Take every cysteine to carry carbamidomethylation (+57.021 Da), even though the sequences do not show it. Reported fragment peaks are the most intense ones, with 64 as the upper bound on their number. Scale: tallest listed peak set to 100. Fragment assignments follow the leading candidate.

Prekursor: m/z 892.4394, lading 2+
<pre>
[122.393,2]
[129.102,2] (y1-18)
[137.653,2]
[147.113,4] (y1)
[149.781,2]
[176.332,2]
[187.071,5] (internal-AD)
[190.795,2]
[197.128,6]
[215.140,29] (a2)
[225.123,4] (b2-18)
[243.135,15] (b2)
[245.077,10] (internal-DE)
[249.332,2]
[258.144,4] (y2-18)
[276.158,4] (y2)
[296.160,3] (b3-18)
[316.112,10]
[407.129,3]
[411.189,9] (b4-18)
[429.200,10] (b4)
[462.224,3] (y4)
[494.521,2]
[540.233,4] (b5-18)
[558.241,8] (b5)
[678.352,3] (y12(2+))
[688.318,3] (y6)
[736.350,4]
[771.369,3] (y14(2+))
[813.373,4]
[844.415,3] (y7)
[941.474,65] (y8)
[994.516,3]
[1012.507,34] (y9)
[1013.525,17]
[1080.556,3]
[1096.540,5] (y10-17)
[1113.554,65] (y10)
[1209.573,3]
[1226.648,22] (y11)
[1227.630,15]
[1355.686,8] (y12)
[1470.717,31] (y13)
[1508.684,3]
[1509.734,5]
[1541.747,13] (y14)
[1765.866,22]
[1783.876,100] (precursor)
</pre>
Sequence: ELADELTAPRPEGEEK
Confidence in the match: high, 99%
Chemical formula: C75H122N20O30 | Precursor error: +0.4 ppm | Intensity explained: 81% | Observed mass: 1782.864 Da

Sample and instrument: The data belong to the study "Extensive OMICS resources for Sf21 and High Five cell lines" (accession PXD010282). Species listed for the study: Spodoptera frugiperda and Trichoplusia ni. The sample: strain: High Five; material: cells; extract: tryptic peptides, high pH reversed-phase prefractionated; method: MaxQuant Andromeda peak list, HCD FTMS. Digest: trypsin. The software merged each recognised isotope cluster into one peak at charge 1.